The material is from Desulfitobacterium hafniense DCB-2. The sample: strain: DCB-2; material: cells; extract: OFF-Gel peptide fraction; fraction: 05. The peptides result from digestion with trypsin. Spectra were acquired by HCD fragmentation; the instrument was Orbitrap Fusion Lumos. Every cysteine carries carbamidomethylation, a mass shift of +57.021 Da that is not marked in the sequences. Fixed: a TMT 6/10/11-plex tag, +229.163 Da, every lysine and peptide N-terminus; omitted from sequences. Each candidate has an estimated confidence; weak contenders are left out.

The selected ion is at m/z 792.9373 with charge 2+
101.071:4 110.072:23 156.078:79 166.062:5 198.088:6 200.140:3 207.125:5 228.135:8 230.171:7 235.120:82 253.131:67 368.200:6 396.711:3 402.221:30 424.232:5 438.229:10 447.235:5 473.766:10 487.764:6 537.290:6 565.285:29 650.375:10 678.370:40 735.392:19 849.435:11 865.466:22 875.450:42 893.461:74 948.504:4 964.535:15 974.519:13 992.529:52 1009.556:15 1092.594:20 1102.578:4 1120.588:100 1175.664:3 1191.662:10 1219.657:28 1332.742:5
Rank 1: GDYLGGTVQVIPH
ID confidence: 99%
Other candidates: n/a
Calculated mass: 1583.8510 Da | Error: +5.7 ppm | Share of listed intensity explained: 89% | Backbone bonds with an ion: 10 of 12 | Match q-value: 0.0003 | Protein match: CTP synthase (pyrG, Q24MK9) | Location: 105-117 | Species: Desulfitobacterium hafniense | Observed mass: 1583.860 Da | Residues whose order the peaks leave open: G1-D2, G6-T7
Annotation: [(101.071, "immonium Q"), (110.072, "immonium H"), (156.078, "y1"), (200.140, "internal VQ-CO"), (228.135, "internal VQ"), (230.171, "tag ion"), (235.120, "y2-H2O"), (253.131, "y2"), (402.221, "b2"), (537.290, "a3"), (565.285, "b3"), (650.375, "a4"), (678.370, "b4"), (735.392, "b5"), (865.466, "a7"), (875.450, "b7-H2O"), (893.461, "b7"), (964.535, "a8"), (974.519, "b8-H2O"), (992.529, "b8"), (1092.594, "a9"), (1102.578, "b9-H2O"), (1120.588, "b9"), (1191.662, "a10"), (1219.657, "b10"), (1332.742, "b11")]